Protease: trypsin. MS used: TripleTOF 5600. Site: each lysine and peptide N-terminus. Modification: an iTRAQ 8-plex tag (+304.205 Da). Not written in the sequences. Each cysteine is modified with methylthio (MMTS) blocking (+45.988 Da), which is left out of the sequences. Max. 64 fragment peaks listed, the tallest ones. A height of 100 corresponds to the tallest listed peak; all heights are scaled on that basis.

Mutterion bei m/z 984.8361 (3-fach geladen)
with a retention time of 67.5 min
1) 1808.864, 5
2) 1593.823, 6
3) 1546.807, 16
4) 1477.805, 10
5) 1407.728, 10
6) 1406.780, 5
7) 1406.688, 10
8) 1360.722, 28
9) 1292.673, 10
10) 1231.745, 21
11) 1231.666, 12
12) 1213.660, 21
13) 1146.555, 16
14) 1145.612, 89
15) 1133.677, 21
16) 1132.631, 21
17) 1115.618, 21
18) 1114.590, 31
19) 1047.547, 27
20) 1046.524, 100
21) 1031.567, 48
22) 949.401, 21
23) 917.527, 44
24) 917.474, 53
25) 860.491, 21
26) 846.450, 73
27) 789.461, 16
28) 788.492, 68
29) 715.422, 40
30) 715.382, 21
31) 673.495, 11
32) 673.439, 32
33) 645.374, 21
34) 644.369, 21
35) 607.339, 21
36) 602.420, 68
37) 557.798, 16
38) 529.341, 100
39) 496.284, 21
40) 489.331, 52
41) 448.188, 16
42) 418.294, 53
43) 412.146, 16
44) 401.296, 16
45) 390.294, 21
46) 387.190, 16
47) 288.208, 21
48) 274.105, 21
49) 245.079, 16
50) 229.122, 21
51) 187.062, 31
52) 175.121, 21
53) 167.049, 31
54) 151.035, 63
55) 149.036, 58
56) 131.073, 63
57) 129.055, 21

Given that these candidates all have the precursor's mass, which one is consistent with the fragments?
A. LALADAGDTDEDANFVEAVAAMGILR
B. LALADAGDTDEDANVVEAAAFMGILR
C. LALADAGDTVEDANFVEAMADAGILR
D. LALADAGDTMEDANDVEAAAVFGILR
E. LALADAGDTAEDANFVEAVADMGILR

Pick C, LALADAGDTVEDANFVEAMADAGILR.

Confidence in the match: 0.99
What each peak is: y1 (175.121), int. GDT (274.105), y2 (288.208), a1 (390.294), b1 (418.294), b2 (489.331), y5 (529.341), b3 (602.420), y6 (644.369), y7 (715.422), b5 (788.492), y8 (846.450), y9 (917.474), b8 (1031.567), y10 (1046.524), b9-H2O (1114.590), b9 (1132.631), y11 (1145.612), b10-H2O (1213.660), b10 (1231.666), y12 (1292.673), b11 (1360.722), y13 (1406.688), b13 (1546.807)